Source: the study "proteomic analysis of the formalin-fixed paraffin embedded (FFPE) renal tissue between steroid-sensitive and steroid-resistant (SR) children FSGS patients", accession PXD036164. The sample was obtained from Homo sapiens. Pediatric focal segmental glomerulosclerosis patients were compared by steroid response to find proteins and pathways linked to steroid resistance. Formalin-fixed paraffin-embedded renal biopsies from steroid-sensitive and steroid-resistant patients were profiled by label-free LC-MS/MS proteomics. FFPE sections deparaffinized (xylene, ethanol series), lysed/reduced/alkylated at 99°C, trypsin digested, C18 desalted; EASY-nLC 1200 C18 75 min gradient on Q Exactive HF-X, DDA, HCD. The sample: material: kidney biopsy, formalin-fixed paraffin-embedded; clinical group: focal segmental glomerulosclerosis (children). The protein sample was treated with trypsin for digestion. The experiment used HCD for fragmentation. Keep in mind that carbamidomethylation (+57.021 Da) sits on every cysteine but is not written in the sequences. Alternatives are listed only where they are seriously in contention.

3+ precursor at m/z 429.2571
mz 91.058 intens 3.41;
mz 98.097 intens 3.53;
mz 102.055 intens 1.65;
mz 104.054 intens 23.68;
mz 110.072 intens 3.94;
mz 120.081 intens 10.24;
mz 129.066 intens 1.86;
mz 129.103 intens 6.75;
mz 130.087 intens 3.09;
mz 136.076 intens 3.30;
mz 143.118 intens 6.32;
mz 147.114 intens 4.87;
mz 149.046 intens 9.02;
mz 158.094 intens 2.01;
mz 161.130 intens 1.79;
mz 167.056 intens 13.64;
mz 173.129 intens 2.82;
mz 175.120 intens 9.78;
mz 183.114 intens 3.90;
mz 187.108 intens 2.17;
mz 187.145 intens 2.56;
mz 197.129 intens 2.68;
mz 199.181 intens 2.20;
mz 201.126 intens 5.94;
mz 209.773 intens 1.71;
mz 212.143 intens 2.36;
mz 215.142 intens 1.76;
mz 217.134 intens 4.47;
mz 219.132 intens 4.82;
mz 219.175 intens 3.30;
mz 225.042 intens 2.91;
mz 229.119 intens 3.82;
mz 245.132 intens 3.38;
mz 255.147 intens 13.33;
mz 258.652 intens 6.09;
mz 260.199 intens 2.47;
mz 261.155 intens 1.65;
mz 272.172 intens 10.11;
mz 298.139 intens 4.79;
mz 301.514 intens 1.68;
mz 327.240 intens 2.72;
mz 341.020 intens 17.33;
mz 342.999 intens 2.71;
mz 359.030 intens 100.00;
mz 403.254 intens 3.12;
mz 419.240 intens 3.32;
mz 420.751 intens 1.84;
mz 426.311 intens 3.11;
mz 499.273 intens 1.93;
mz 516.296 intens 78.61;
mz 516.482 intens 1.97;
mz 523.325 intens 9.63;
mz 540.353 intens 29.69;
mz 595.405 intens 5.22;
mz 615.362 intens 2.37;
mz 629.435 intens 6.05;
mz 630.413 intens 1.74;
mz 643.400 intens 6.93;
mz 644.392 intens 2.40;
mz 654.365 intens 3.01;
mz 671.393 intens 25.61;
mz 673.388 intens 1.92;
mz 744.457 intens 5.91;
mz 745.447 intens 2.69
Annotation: y1 175.12; y2 272.17; y3 419.24; y4 516.30; y4(2+) 258.65; y5 615.36; b3 327.24; b4 426.31; b5 540.35; b6 671.39; y1-17 158.09; y2-17 255.15; y4-17 499.27; b5-17 523.33; b6-17 654.37; a6 643.40; int. VP 197.13; int. PF-28 217.13; int. PF 245.13; immonium M 104.05; immonium F 120.08
Proposed sequence: K(+14.02)LAVNMVPFPR
Estimated probability: 0.85
Modifications: methylation on K1
Chemical formula: C60H100N16O13S
Calculated monoisotopic mass: 1284.7376 Da
Mass error: +9.2 ppm
Explained intensity: 49%
Bonds covered: 8 of 10
Observed mass: 1284.749 Da
Order not shown by the fragments: K1-A3